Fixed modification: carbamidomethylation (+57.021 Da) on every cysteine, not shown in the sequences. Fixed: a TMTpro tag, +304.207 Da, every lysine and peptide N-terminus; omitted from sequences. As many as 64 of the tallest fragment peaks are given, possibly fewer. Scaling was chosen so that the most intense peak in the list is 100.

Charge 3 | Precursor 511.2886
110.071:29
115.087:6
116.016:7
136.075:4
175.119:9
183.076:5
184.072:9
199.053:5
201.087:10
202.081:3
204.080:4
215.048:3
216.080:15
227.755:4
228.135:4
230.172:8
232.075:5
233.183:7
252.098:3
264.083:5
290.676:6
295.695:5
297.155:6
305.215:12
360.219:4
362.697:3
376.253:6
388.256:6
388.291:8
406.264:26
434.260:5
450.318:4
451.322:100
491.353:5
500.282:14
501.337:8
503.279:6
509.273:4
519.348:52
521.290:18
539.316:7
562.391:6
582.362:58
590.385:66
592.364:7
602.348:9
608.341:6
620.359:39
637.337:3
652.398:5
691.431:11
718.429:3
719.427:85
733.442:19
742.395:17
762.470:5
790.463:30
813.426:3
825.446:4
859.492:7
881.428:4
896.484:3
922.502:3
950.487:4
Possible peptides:
1) TLAEACMK [0.99]
Calculated monoisotopic mass: 1530.8395 Da
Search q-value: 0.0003
Observed mass: 1530.844 Da
Residues the ladder does not order: none
Peak labels: 451.322 (y1), 582.362 (y2), 742.395 (y3), 813.426 (y4), 406.264 (b1), 519.348 (b2), 590.385 (b3), 719.427 (b4), 790.463 (b5), 950.487 (b6), 501.337 (b2-H2O), 491.353 (a2), 562.391 (a3), 691.431 (a4), 762.470 (a5), 922.502 (a6), 183.076 (internal AE-H2O), 201.087 (internal AE), 204.080 (internal AC-CO), 232.075 (internal AC), 305.215 (whole tag)

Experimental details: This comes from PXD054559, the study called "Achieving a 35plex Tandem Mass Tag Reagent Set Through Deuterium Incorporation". Species of origin: Homo sapiens. The sample: material: cells. The proteins were cleaved with trypsin. MS2 fragmentation method: HCD.